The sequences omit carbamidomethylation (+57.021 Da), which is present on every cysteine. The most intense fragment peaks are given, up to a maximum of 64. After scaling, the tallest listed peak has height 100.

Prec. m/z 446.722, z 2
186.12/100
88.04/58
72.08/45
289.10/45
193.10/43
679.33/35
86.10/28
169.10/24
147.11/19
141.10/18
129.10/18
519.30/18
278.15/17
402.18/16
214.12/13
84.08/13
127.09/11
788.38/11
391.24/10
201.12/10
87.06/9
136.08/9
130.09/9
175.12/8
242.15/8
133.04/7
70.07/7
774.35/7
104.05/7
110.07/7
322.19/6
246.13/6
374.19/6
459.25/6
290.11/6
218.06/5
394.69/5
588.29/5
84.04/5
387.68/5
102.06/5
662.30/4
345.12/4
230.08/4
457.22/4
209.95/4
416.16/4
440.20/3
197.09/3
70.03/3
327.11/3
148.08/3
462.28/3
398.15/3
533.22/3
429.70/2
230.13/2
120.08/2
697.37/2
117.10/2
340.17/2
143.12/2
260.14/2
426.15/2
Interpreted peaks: 72.08 -> imm. V; 84.08 -> imm. K-NH3; 86.10 -> imm. L/I; 87.06 -> a1; 104.05 -> imm. M; 129.10 -> y1-H2O; 130.09 -> y1-NH3; 133.04 -> imm. C(cam); 147.11 -> y1; 186.12 -> a2; 197.09 -> b2-NH3; 214.12 -> b2; 218.06 -> internal-CG; 242.15 -> internal-GAL; 260.14 -> y2-H2O; 278.15 -> y2; 289.10 -> internal-CGA; 340.17 -> y6²⁺; 391.24 -> y3; 402.18 -> internal-CGAL; 462.28 -> y4; 519.30 -> y5; 662.30 -> y6-NH3; 679.33 -> y6
Peptide call: NVCGALMK, probability 99%
Modifications: only the fixed ones
Formula: C36H65N11O11S2
Calculated mass: 891.4306 Da
Bond coverage: 6 of 7
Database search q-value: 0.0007
Observed mass: 891.429 Da
Stretches of unproven order: N1-V2

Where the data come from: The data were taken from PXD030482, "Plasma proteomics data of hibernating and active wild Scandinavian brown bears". Source species: Ursus arctos arctos. The sample: material: blood plasma (EDTA); extract: 50K MWCO filter permeate. Proteolysis: trypsin. Peptides were fragmented with HCD and the spectra were recorded on Q Exactive HF.